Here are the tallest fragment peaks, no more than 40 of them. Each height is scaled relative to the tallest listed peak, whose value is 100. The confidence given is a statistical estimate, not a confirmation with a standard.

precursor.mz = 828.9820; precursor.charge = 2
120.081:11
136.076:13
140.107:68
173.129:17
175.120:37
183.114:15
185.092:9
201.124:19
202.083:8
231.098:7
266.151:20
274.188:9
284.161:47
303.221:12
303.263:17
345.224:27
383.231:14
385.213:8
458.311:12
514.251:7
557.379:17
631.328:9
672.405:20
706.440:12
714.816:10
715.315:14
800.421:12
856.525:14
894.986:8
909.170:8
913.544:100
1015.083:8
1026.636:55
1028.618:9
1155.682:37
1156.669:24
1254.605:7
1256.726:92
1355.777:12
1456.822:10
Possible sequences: {"VTTVTEIGK[+56.0262]DVIGLR": "90%"}
PTMs: propionylation on K9
Matched intensity: 66%
Bonds covered: 12 of 14
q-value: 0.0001
Protein match: Coatomer subunit alpha (COPA, P53621)
Residues: 1203-1217
Organism: Homo sapiens
Residues the ladder does not order: V1-T2, G13-L14
Interpreted peaks:
120.081:11 = ?
136.076:13 = ?
140.107:68 = ?
173.129:17 = a2
175.120:37 = y1
183.114:15 = b2-H2O
185.092:9 = ?
201.124:19 = b2
202.083:8 = ?
231.098:7 = internal TE
266.151:20 = ?
274.188:9 = ?
284.161:47 = b3-H2O
303.221:12 = ?
303.263:17 = ?
345.224:27 = y3
383.231:14 = b4-H2O
385.213:8 = ?
458.311:12 = y4
514.251:7 = ?
557.379:17 = y5
631.328:9 = b6
672.405:20 = y6
706.440:12 = ?
714.816:10 = ?
715.315:14 = ?
800.421:12 = ?
856.525:14 = y7
894.986:8 = ?
909.170:8 = ?
913.544:100 = y8
1015.083:8 = ?
1026.636:55 = y9
1028.618:9 = ?
1155.682:37 = y10
1156.669:24 = ?
1254.605:7 = ?
1256.726:92 = y11
1355.777:12 = y12
1456.822:10 = y13

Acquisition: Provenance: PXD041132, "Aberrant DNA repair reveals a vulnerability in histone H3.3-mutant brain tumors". The biological source of the sample is Homo sapiens. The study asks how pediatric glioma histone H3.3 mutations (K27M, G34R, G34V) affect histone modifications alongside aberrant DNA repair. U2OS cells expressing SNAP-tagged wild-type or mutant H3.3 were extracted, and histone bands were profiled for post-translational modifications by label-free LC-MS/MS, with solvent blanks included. The peptides come from proteins digested with trypsin. Run on Q Exactive HF, fragmented with HCD.